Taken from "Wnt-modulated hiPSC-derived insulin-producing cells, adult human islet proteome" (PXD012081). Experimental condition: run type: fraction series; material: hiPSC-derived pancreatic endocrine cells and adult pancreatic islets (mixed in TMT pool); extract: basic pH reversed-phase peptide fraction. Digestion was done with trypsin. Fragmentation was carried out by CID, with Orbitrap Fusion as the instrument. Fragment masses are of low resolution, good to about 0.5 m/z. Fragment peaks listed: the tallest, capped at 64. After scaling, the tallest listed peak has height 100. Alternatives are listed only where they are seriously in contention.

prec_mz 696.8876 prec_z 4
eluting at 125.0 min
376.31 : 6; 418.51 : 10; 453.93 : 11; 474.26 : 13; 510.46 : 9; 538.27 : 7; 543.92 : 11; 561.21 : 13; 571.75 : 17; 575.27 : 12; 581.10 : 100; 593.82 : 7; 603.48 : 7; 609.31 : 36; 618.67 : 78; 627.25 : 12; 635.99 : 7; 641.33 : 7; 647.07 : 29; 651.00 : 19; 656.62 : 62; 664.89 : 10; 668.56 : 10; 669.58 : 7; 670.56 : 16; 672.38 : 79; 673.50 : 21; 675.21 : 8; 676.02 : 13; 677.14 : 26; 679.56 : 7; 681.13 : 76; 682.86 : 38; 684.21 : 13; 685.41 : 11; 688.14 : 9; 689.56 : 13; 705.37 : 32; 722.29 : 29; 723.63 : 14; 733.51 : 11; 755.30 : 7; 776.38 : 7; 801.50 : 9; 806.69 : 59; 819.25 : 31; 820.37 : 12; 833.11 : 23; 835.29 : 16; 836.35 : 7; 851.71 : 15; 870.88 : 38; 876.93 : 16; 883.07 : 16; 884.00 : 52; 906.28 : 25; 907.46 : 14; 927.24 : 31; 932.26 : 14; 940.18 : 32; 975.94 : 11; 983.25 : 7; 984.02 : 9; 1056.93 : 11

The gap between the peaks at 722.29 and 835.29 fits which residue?
Observed 113.00, residue mass 113.08, matched to leucine or isoleucine (L/I).

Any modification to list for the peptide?
Yes, it is modified: a TMT 6/10/11-plex tag on the N-terminus and oxidation on M16.

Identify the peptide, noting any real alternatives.
(tmt)-YISELAITTRPHQIIM(ox)PSAIER (confidence 99%)

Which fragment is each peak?
575.27 is y5, 672.38 is y6, 819.25 is y7, 932.26 is y8, 833.11 is y14^2, 940.18 is y16^2, 975.94 is y17^2, 722.29 is b4, 835.29 is b5, 906.28 is b6, 689.56 is b10^2, 806.69 is b12^2, 927.24 is b14^2, 618.67 is b14^3, 983.25 is b15^2, 1056.93 is b16^2, 870.88 is b13^2 or b21^3, 673.50 is y6 isotope, 820.37 is y7 isotope, 836.35 is b5 isotope, 907.46 is b6 isotope